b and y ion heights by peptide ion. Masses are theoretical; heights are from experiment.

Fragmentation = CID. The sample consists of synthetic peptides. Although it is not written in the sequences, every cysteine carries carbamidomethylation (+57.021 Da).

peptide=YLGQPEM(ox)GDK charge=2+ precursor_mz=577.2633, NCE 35
277.155/310 <b2>
319.161/10 <y3>
334.176/40 <b3>
439.190/30 <y8++>
462.235/300 <b4>
466.197/20 <y4>
495.732/60 <y9++>
688.330/10 <b6>
692.292/1000 <y6>
820.351/40 <y7>
835.365/10 <b7>
877.372/850 <y8>
990.456/20 <y9>
1007.414/30 <b9>

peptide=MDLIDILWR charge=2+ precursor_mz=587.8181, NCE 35
175.119/77 <y1>
247.075/167 <b2>
360.159/385 <b3>
361.198/513 <y2>
464.784/90 <y7++>
473.243/308 <b4>
474.282/449 <y3>
522.298/205 <y8++>
701.354/218 <b6>
702.393/1000 <y5>
814.438/295 <b7>
815.477/461 <y6>
928.561/295 <y7>
1000.517/115 <b8>
1043.588/115 <y8>

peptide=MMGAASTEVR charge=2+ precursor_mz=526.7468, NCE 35
175.119/40 <y1>
263.088/180 <b2>
274.187/50 <y2>
320.110/90 <b3>
331.677/30 <y6++>
391.147/140 <b4>
395.706/20 <y8++>
403.230/40 <y3>
461.227/120 <y9++>
462.184/140 <b5>
504.278/150 <y4>
549.216/20 <b6>
591.310/340 <y5>
650.264/20 <b7>
662.347/440 <y6>
733.384/70 <y7>
779.306/30 <b8>
790.405/1000 <y8>
878.375/20 <b9>
921.446/100 <y9>

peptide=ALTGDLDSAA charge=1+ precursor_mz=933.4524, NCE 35
458.225/50 <b5>
571.309/90 <b6>
648.284/30 <y7>
686.336/180 <b7>
749.331/130 <y8>
773.368/290 <b8>
844.405/1000 <b9>
862.415/70 <y9>